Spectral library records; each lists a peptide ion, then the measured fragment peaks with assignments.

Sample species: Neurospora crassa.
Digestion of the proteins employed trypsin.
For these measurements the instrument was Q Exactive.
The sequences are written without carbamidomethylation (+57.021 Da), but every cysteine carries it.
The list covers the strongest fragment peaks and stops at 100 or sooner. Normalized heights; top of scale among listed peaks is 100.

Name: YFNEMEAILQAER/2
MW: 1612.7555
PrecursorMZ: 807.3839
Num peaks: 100
101.072 19 imm Q
102.056 10 imm E
104.053 7 imm M
110.072 32
115.087 7
116.071 7
120.081 56 imm F
129.066 7
129.103 40
136.076 100 imm Y
147.113 12
155.082 7
157.098 34
157.134 7
159.092 9
167.082 8
169.098 6
169.134 10
171.113 6
175.119 54 y1
183.113 7
183.150 67
184.074 20
185.092 19
185.165 53
186.088 6
187.109 8
195.114 8
197.129 7
199.182 8
200.104 6
201.123 8
211.144 40
213.088 6
213.160 25
214.119 6
215.139 7
216.098 11
226.082 12
226.118 9
228.135 15
229.119 6
235.144 14
242.114 15
242.150 8
243.114 6
244.093 22
244.166 7
249.160 7
262.119 10
263.139 9
264.134 9
268.166 7
277.155 8
282.145 11
283.145 51 a2
304.163 12 y2
308.197 9
310.212 7
311.139 16 b2
327.203 21
339.202 6
355.199 10
374.210 18
375.205 16 y3
410.244 7
416.261 6
425.181 7 b3
443.266 6
445.280 16
471.263 14
473.275 8
487.301 11
503.261 13 y4
569.340 6
570.332 11
601.348 15
602.342 10
616.343 29 y5
718.363 9
729.434 41 y6
789.374 7
800.463 34 y7
844.471 14
845.462 11
905.977 8
929.507 36 y8
958.545 7
1045.584 8
1060.547 33 y9
1118.569 6
1119.568 6
1158.662 8
1189.585 13 y10
1219.610 6
1303.639 18 y11
1334.675 8
1434.714 8
1435.722 10
1548.784 7
Match probability: 99%

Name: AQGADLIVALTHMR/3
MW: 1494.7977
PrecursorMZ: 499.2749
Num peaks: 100
101.071 10 imm Q
102.055 3
104.053 3 imm M
110.072 18 imm H
116.071 3
120.081 82
129.066 11
129.102 28
130.066 8
130.087 24
132.081 5
136.076 11
143.118 4
147.113 44
155.082 4
157.134 10
159.092 91
166.050 26
169.134 3
170.061 19
171.113 8
172.109 4 a2
175.087 4
175.119 38 y1
183.077 40 b2-NH3
183.150 5
184.073 16
185.165 11
186.091 13
187.072 3
187.087 19
187.145 4
197.129 4
199.181 10
200.103 35 b2
201.122 14
204.114 3
213.160 4
215.139 3
227.176 9
229.118 14
230.129 3
231.113 45
233.165 10
239.114 13 b3-H2O
240.097 3 b3-NH3
244.093 59 internal GAD
248.139 3
249.124 31
257.125 8 b3
260.197 18
261.160 4
276.133 4
298.119 12
300.157 5 internal ADL
306.159 12 y2
312.155 4
315.146 26
329.182 27 y5^2+
329.678 3
342.201 4 internal DLI
344.179 4
352.693 3
354.141 4
355.125 27
357.177 32 internal GADL
364.697 5 y6^2+
389.219 4
407.266 30
417.190 3
419.243 3
423.235 5 internal ALTH
426.190 10 y3-NH3
440.213 7
442.266 8
443.219 19 y3
445.186 11
462.215 20
467.224 3
468.210 13
470.258 4
517.313 10
518.297 31
527.235 3 y4-NH3
535.320 13
544.269 48 y4
554.274 3
580.307 5
657.350 36 y5
686.369 3
710.364 3
711.351 4
721.408 21
728.388 87 y6
810.430 9 y7-NH3
827.456 100 y7
829.448 5
940.543 27 y8
941.526 10
942.546 4
Match probability: 99%

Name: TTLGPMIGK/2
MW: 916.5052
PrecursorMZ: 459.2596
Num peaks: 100
101.071 5
104.053 14 imm M
110.072 23
112.076 16
112.087 9
113.071 2
115.087 11
116.071 3
120.081 42
127.087 6
129.103 31 y1-H2O
130.087 100 y1-NH3
131.118 3
136.076 13
141.066 6
143.119 5
147.113 19 y1
155.082 12
157.097 29
157.109 8
158.092 13
159.077 8
166.061 3
167.082 2
169.097 2
169.134 6
171.113 4
173.129 3
175.108 49 a2
175.120 43
183.149 2
185.092 33 b2-H2O
185.128 3
185.165 8
186.124 8 y2-H2O
187.144 18
195.077 2
197.129 9
199.180 7
201.105 7
201.124 5
203.103 28 b2
204.134 32 y2
215.140 5
217.136 3
220.108 5
226.155 11
229.101 21
232.166 4
233.129 6
234.145 8
237.134 6
246.128 5
254.148 2
257.162 5
258.126 7
267.148 5
268.110 4
268.167 20 internal LGP
271.177 5
273.160 6 y5^2+
275.151 18
286.122 29 internal GPM
298.179 5 b3-H2O
299.208 5 y3-H2O
310.212 6
317.220 32 y3
320.172 5
323.208 18
342.184 8 internal PMI
343.144 3
354.183 2
361.199 3
371.212 26
399.206 19 internal LGPM
430.277 6
448.257 3 y4
450.278 9
456.229 3
484.297 12
488.297 3
500.356 2
512.287 3
516.293 12
545.313 21 y5
559.318 5
577.349 8
597.410 16
601.380 8
602.333 46 y6
629.378 14
676.394 8
688.367 2
705.398 2
714.469 9
715.414 22 y7
742.463 3
760.464 6
857.523 2
925.502 3
Match probability: 99%

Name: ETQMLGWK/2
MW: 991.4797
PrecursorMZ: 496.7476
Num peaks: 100
101.071 61 imm Q
102.056 22 a1
104.053 25 imm M
110.072 45
112.076 4
120.081 61
129.066 15
129.103 85 y1-H2O
130.087 65 y1-NH3
132.081 12
136.076 5
140.071 55
141.102 87
143.082 5
143.118 5
147.113 100 y1
155.082 6
157.135 6
158.081 17
158.093 5
159.092 75 imm W
167.082 31
169.061 4
169.097 59
171.077 6
173.092 5
173.129 26
175.119 51
185.093 51
187.087 5
187.145 15
195.076 32
197.129 8
198.088 15
203.103 13 a2
207.113 5
209.140 5
212.104 15
213.087 21 b2-H2O
215.139 6
216.096 6
216.116 22
217.136 7
221.129 16
226.120 22
230.114 14
233.165 6
244.108 18
245.130 15
256.130 5
269.161 5
276.171 4
280.093 4
288.174 6
288.204 22
294.182 26
295.141 6
297.120 30
297.155 13
302.153 7 internal MLG
316.166 16 y2-NH3
316.703 13
323.135 76
327.165 5
333.193 33 y2
341.146 74 b3-H2O
356.166 6
361.153 6 internal TQM
372.697 13
379.162 17
387.241 4
390.168 5
390.214 90 y3
394.209 4
395.231 29
403.227 4
412.202 4
428.256 4
430.213 4 internal QMLG
442.252 5
459.273 5
460.264 7
460.767 16
485.287 4 y4-H2O
503.299 53 y4
508.314 6
544.308 5
579.835 12
634.337 26 y5
660.391 7
745.372 29 y6-NH3
751.431 19
762.397 5 y6
804.452 5
822.477 38
823.470 33
832.514 5
833.495 5
842.487 15
843.504 5
Match probability: 99%

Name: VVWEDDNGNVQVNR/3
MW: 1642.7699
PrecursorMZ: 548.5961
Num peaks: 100
101.071 4 imm Q
110.072 12
112.087 8 imm R-NH3
113.071 9
120.081 11
127.051 4
129.103 24
130.066 9
130.087 7
131.082 15
132.081 7
136.076 53
141.102 3
143.118 8
147.113 8
158.092 8 y1-NH3
159.077 37
159.092 53 imm W
169.098 4
170.060 16
171.114 3
171.150 55 a2
172.108 6
175.119 39 y1
183.114 6
183.150 10
185.165 5
186.124 6
187.087 5
189.135 4
199.144 16 b2
199.181 5
200.104 5
201.089 4
205.098 5
215.139 5
216.101 10
218.114 5
223.108 29
225.103 3
226.119 5
228.098 22
228.133 9
246.108 22
249.161 9
249.643 6
251.103 12
255.109 6
259.141 8
272.136 15 y2-NH3
276.166 9
277.155 5
288.136 3
289.162 19 y2
290.114 10
295.185 3
299.103 6
299.173 4
314.172 5
316.129 8
323.135 3
330.178 5
346.177 4
347.205 11
363.167 12
364.185 5
381.178 7
388.231 45 y3
391.162 6
414.129 5
419.200 9
431.156 4 internal WED
444.219 11
461.248 53
498.280 7 y4-H2O
499.263 17 y4-NH3
504.246 5
516.290 52 y4
520.251 19
526.271 5
529.154 5
546.182 5 internal WEDD
557.305 4
574.332 100
615.357 20 y5
639.354 4
672.358 10
687.415 78
700.228 4
717.248 4
729.393 7 y6
752.402 4
753.417 9
786.418 4 y7
798.457 3
825.418 10
850.477 30
900.458 4 y8
937.510 18
994.528 8
Match probability: 99%